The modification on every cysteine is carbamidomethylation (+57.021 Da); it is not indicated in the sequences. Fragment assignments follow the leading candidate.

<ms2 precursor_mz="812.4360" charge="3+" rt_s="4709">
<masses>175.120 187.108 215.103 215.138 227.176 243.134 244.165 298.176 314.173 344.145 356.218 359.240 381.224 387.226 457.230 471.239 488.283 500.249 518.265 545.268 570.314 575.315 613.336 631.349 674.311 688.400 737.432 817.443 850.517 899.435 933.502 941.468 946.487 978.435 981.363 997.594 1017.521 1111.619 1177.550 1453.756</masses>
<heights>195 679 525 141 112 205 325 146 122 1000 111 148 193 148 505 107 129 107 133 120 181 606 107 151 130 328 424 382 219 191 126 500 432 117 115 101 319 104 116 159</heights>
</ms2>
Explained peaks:
187.108  a(2)
215.103  b(2)
215.138  internal EI-CO
227.176  internal II
243.134  internal EI
244.165  y(2)
314.173  internal LEA
344.145  b(3)
356.218  internal EII
381.224  y(3)
457.230  b(4)
570.314  b(5)
613.336  y(11)++
737.432  y(7)
850.517  y(8)
933.502  y(17)++
1111.619  y(10)
1453.756  y(13)
First choice: DVEIILEAVNNNNFIGTVVHPK [99%]
Elemental formula: C109H175N29O34
Monoisotopic mass: 2434.2856 Da
Precursor error: +0.2 ppm
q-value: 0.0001

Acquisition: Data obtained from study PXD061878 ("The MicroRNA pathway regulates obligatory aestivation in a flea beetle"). The origin of the sample is Psylliodes chrysocephalus. Experimental condition: material: whole body, adult females (pool of 4). Protein digestion was performed with trypsin. For these measurements the instrument was Q Exactive and fragmentation was done by HCD.